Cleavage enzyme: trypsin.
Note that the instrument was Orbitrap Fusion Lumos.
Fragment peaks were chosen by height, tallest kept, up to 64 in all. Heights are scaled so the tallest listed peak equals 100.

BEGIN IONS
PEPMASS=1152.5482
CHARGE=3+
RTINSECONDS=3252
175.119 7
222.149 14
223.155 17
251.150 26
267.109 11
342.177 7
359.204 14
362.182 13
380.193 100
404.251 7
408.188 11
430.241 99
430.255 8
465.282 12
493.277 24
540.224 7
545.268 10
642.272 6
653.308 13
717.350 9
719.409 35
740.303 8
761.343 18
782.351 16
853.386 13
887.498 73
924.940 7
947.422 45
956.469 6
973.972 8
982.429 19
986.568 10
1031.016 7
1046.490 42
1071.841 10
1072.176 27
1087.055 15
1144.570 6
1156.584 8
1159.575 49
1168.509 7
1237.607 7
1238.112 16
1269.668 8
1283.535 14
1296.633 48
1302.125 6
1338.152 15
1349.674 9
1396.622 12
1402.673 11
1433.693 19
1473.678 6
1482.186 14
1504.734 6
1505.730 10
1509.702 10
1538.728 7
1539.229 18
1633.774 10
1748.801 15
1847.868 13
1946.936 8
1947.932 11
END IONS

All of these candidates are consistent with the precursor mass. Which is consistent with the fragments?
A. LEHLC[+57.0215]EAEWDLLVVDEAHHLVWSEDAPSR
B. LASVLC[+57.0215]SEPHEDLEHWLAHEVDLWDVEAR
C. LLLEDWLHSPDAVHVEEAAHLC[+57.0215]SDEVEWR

A; LEHLC[+57.0215]EAEWDLLVVDEAHHLVWSEDAPSR.

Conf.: 0.99
Matched peaks:
175.119 → y1+
223.155 → int HL-CO
251.150 → int HL
267.109 → int EH
342.177 → y3-NH3+
359.204 → y3+
362.182 → b3-H2O+
380.193 → b3+
430.241 → y4+
465.282 → a4+
493.277 → b4+
540.224 → int EHLC[+57.0215]
545.268 → y5+
642.272 → b10++
653.308 → b5+
717.350 → y12++
761.343 → y7+
782.351 → b6+
853.386 → b7+
947.422 → y8+
973.972 → y17++
982.429 → b8+
1046.490 → y9+
1071.841 → y27+++
1072.176 → y27+++ isotope
1087.055 → y19++
1144.570 → y20++
1159.575 → y10+
1168.509 → b9+
1237.607 → y21++
1238.112 → y21++ isotope
1283.535 → b10+
1296.633 → y11+
1302.125 → y22++
1396.622 → b11+
1433.693 → y12+
1473.678 → y25-NH3++
1482.186 → y25++
1504.734 → y13+
1505.730 → y13+ isotope
1509.702 → b12+
1538.728 → y26++
1539.229 → y26++ isotope
1633.774 → y14+
1748.801 → y15+
1847.868 → y16+
1946.936 → y17+
1947.932 → y17+ isotope